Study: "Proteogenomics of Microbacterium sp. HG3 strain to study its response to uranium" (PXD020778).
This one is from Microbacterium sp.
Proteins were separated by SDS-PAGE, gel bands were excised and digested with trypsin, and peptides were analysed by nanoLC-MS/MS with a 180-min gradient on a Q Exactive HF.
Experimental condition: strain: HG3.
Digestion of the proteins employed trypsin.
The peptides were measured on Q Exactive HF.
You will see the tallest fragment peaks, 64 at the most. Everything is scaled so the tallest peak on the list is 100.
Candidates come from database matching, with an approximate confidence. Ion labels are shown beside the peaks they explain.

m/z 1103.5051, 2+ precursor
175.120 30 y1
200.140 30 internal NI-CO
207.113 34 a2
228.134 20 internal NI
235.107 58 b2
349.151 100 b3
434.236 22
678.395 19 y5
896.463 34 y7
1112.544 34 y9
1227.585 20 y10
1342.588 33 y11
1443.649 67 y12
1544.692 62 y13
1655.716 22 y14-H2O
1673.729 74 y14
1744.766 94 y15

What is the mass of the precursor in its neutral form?
From (m/z − 1.00728) × 2 we get 2204.996 Da.

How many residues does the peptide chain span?
Number of residues: 19.

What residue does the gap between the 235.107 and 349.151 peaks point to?
The two peaks differ by 114.044; this matches asparagine (N), residue mass 114.043.

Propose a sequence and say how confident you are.
SFNIAETTDDTDSMYQVLR
Probability correct: 0.99

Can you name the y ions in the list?
y1, y5, y7, y9, y10, y11, y12, y13, y14 and y15.

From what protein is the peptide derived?
UvrABC system protein C (uvrC, A0A4Y4B2Y4, Microbacterium maritypicum), residues 434 to 452.

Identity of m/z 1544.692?
m/z 1544.692 is y13: the last 13 residues (TTDDTDSMYQVLR), charge 1+.

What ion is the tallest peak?
Peak m/z 349.151 -> b3: the first 3 residues (SFN), charge 1+.